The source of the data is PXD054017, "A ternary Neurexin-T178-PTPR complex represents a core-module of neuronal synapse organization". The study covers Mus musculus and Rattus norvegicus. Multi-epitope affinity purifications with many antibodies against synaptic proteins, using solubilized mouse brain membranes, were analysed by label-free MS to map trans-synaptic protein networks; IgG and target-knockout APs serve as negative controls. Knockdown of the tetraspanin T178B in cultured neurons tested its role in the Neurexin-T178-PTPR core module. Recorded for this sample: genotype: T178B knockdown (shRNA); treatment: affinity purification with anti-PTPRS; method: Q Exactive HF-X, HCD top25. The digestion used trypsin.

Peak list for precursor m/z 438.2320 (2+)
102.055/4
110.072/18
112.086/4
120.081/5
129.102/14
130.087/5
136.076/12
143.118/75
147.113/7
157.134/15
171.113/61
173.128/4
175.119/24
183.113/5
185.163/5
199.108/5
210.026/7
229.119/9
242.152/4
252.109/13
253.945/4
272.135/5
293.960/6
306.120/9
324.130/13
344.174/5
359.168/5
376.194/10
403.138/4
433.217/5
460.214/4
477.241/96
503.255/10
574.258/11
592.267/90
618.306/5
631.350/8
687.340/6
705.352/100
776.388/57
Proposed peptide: VALDTSNR
Conf.: 0.99
Theoretical neutral mass: 874.4508 Da
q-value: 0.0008
Precursor neutral mass: 874.449 Da
Peak labels:
m/z 175.119: y1
m/z 376.194: y3
m/z 477.241: y4
m/z 592.267: y5
m/z 705.352: y6
m/z 776.388: y7
m/z 171.113: b2
m/z 272.135: y2-NH3
m/z 359.168: y3-NH3
m/z 460.214: y4-NH3
m/z 574.258: y5-H2O
m/z 687.340: y6-H2O
m/z 344.174: y6-H2O²⁺
m/z 143.118: a2
m/z 229.119: internal LD
m/z 112.086: Imm-R-NH3